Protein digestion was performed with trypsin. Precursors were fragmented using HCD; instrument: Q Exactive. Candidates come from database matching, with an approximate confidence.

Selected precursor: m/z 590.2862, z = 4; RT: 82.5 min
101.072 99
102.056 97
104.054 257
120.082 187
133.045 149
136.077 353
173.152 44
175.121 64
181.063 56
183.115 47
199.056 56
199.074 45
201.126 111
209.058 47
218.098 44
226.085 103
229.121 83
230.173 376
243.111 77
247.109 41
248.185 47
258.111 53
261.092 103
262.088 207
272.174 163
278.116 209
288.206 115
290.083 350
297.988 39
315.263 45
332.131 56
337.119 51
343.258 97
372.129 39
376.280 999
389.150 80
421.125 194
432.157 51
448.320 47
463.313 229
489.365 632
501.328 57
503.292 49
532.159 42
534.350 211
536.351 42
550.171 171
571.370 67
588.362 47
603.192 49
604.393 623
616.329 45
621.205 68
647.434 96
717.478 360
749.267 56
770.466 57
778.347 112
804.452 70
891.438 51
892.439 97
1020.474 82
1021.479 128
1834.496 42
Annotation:
y_1 +K[TMT6plex]: 376.280
y_2 +I: 489.365
y_3 +D: 604.393
y_4 +L: 717.478
b_2 +C[Carbamidomethyl]E: 290.083
b_3 +M: 421.125
b_4 +E: 550.171
b_5 +A: 621.205
b_6 +Q: 749.267
b_4-H2O: 532.159
b_5-H2O: 603.192
a_1: 133.045
a_2: 262.088
int LD-CO: 201.126
int LD: 229.121
int QN: 243.111
int QE: 258.111
int EM: 261.092
int YN: 278.116
int MEA: 332.131
imm. Q: 101.072
imm. E: 102.056
imm. M: 104.054
imm. Y: 136.077
whole tag: 230.173
Proposed peptide: C[Carbamidomethyl]EMEAQNQEYNMLLDIK[TMT6plex]
Certainty: confident, 99%
Chemical formula: C96[13C]4H161N24[15N]O34S3; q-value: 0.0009; Neutral mass: 2357.116 Da